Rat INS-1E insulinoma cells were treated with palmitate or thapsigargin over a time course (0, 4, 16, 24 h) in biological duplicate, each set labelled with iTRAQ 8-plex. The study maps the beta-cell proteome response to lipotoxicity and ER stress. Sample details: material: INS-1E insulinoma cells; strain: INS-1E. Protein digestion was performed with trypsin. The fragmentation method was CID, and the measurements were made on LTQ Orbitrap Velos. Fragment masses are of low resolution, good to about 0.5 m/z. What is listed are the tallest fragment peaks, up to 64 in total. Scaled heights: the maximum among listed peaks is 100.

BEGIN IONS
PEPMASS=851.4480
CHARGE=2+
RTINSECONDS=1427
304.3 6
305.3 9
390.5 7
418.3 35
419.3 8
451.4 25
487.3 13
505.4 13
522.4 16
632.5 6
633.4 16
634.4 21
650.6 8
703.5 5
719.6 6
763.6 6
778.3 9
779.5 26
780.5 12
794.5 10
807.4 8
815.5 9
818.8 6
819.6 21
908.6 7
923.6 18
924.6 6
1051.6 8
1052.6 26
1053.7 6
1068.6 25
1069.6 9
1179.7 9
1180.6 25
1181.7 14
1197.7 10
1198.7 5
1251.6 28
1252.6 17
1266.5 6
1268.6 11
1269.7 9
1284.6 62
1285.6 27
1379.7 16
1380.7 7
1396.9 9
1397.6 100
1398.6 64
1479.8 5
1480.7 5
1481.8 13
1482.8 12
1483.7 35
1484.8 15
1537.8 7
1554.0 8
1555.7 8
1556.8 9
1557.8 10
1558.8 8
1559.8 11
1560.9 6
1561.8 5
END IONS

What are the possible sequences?
1) [iTRAQ8plex]-LSEC[Carbamidomethyl]EEQAK[iTRAQ8plex]: 99%

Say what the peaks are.
b1 418.3
b1 iso1 419.3
y1 451.4
b2-H2O 487.3
b2 505.4
y2 522.4
y3-H2O 632.5
y3-NH3 633.4
b3 634.4
y3 650.6
y4 779.5
y4 iso1 780.5
b4 794.5
y5 908.6
b5 923.6
b5 iso1 924.6
y6-NH3 1051.6
b6 1052.6
b6 iso1 1053.7
y6 1068.6
y6 iso1 1069.6
y7-H2O 1179.7
b7 1180.6
b7 iso1 1181.7
y7 1197.7
y7 iso1 1198.7
b8 1251.6
b8 iso1 1252.6
y8-H2O 1266.5
y8 1284.6
y8 iso1 1285.6

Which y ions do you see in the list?
y1, y2, y3, y4, y5, y6, y7 and y8.

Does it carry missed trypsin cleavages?
Zero.

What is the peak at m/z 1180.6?
The peak at m/z 1180.6 is assigned to b7, which represents the first 7 residues (LSECEEQ), charge 1+.